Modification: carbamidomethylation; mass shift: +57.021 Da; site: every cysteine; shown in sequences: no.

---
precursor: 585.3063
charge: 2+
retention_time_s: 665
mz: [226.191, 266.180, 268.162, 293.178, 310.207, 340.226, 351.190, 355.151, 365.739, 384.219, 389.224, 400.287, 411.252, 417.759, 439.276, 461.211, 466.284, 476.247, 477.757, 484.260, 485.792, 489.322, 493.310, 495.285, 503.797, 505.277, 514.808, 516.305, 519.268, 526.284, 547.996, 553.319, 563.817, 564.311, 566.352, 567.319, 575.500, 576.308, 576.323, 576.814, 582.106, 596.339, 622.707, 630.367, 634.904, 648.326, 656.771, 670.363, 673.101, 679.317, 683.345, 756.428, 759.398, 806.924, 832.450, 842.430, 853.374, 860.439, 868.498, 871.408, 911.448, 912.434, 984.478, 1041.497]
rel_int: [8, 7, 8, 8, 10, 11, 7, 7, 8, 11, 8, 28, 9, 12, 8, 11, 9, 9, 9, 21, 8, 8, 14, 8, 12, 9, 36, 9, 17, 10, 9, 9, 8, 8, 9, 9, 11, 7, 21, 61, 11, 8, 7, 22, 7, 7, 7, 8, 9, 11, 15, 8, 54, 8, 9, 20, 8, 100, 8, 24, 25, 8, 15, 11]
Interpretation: KGLTTEETKY, probability 99%
Calculated monoisotopic mass: 1168.5976 Da; Mass error: +0.4 ppm; Explained intensity: 39%; Bond coverage: 6 of 9; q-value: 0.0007; Source protein: Putative monooxygenase p33MONOX (KIAA1191, Q96A73); Precursor neutral mass: 1168.598 Da; Peptide ends: one end was not made by the enzyme
Annotated peaks:
b8: 860.439
prec-NH3++: 576.814
b7: 759.398
y7: 871.408
b6: 630.367
b5-NH3: 484.260
b8-H2O: 842.430
y8: 984.478
y9: 1041.497
a8: 832.450
y7-H2O: 853.374
prec-H2O++: 576.308

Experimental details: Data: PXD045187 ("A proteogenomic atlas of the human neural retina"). The sample analysed here came from Homo sapiens. Digestion: chymotrypsin. The measurements were made on timsTOF Pro 2.